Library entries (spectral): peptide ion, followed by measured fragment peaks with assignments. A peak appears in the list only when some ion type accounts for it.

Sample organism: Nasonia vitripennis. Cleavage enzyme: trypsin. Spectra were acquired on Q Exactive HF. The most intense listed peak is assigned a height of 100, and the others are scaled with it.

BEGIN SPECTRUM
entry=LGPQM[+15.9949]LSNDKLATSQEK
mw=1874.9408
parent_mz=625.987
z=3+
mz,Relative,label
129.1022,100,y1-H2O
130.0859,31,y1-NH3
147.1126,38,y1
171.1125,14,b2
288.1345,8,y5-NH3++
373.1503,7,internal PQM[+15.9949]
491.2435,20,y4
550.7775,8,b10++
569.2853,70,y15+++
588.2914,40,y16+++
592.2902,42,y5
610.8079,13,y11++
663.3294,99,y6
667.3505,26,y12++
740.8649,32,y13++
776.4182,61,y7
796.3823,11,y14-NH3++
853.4214,24,y15++
881.9294,25,y16++
END SPECTRUM
Probability correct: 99%

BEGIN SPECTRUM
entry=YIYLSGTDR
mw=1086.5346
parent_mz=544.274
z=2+
mz,Relative,label
86.0968,84,L/I immonium
136.0754,81,Y immonium
173.1278,6,internal LS-CO
175.1187,22,y1
183.1123,2,internal LS-H2O
201.1222,7,internal LS
249.1591,100,a2
277.1540,41,b2
440.2172,10,b3
448.2131,10,y4
535.2454,36,y5
648.3298,35,y6
793.3764,3,y7-H2O
811.3917,93,y7
END SPECTRUM
Probability correct: 99%

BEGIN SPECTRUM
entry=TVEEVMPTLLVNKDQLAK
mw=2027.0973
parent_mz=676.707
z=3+
mz,Relative,label
147.1125,11,y1
157.1332,5,internal LA-CO
173.1283,100,a2
185.1285,5,internal LA
186.1234,11,internal VN-CO
187.1438,4,internal TL-CO
197.1282,5,internal TL-H2O
199.1073,3,internal PT
199.1800,6,internal LL-CO
200.1384,3,y2-H2O
201.1231,55,b2
214.1187,4,internal VN
215.1387,11,internal TL
218.1497,5,y2
227.1741,3,internal LL
229.1182,23,internal VE
231.0961,3,internal EE-CO
241.0811,5,internal EE-H2O
242.1498,4,internal QL
259.0915,16,internal EE
294.1814,4,internal PTL-H2O
312.1543,9,b3-H2O
312.1927,4,internal PTL
330.1685,6,b3
331.2337,4,y3
340.1508,13,internal VEE-H2O
358.1609,23,internal VEE
459.2089,4,b4
489.1986,3,internal EEVM
670.4012,48,y12++
735.9203,18,y13++
785.4562,6,y14++
816.4576,12,y7
849.9733,5,y15++
914.5000,12,y16++
1028.6116,14,y9
1141.6897,5,y10
1242.7428,4,y11
1339.7932,33,y12
1470.8430,3,y13
END SPECTRUM
Probability correct: 99%